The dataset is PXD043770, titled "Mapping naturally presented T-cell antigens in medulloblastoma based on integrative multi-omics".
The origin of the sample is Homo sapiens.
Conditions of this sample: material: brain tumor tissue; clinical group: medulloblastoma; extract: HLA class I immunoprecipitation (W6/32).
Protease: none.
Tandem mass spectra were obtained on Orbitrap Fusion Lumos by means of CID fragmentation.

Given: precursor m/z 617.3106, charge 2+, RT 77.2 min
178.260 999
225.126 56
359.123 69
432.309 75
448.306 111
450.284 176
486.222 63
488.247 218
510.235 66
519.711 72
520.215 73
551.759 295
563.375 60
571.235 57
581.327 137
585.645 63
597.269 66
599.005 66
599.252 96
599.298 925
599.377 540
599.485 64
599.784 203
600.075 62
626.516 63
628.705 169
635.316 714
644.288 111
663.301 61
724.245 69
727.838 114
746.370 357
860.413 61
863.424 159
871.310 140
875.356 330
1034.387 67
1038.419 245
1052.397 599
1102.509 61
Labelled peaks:
m/z 599.30: b5+
m/z 635.32: y5+
m/z 746.37: b6+
m/z 488.25: y4+
m/z 863.42: y7+
m/z 486.22: b4+
m/z 1102.51: b9+
m/z 860.41: b7+
Proposed sequence: QEIDIFNNQL, probability 99%
Chemical formula: C54H84N14O19 | Matched intensity: 32% | Cleavages seen: 6 of 9 | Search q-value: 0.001 | Protein: Intersectin-1 (ITSN1, Q15811) | Position in protein: 598-607 | Taxon: Homo sapiens